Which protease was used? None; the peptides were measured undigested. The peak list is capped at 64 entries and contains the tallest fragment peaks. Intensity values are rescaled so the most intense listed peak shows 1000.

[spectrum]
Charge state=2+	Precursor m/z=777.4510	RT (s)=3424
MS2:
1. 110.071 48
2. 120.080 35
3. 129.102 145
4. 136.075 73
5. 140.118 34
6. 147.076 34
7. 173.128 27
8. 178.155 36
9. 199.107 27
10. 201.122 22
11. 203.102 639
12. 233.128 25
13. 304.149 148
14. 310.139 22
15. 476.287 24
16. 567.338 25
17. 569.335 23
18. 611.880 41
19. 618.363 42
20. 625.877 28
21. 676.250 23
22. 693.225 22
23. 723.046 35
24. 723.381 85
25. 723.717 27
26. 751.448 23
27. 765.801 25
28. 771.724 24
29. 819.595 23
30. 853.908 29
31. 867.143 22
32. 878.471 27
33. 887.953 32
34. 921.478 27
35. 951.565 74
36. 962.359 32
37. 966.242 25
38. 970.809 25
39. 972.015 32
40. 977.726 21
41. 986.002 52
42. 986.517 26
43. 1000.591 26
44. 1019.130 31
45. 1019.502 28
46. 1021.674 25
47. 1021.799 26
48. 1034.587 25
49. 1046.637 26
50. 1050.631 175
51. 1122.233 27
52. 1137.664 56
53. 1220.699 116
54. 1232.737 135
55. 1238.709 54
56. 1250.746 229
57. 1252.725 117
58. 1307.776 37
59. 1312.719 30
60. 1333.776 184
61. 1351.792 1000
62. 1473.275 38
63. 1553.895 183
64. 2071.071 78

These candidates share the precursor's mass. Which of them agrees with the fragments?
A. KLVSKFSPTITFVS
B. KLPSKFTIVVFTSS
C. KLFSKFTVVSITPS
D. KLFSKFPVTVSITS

The answer is C. How many b and y ions does each candidate match? 1 for A, 1 for B, 12 for C and 3 for D.

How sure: 99%
Peaks accounted for:
* 203.102 = y2+
* 304.149 = y3+
* 1312.719 = y12+
* 476.287 = b4+
* 751.448 = b6+
* 951.565 = b8+
* 1050.631 = b9+
* 1137.664 = b10+
* 569.335 = b10++
* 1250.746 = b11+
* 625.877 = b11++
* 1351.792 = b12+
* 1232.737 = b11-H2O+
* 1333.776 = b12-H2O+
* 1553.895 = prec+
* 173.128 = internal-TV-CO
* 199.107 = internal-TP
* 201.122 = internal-TV
* 120.080 = imm F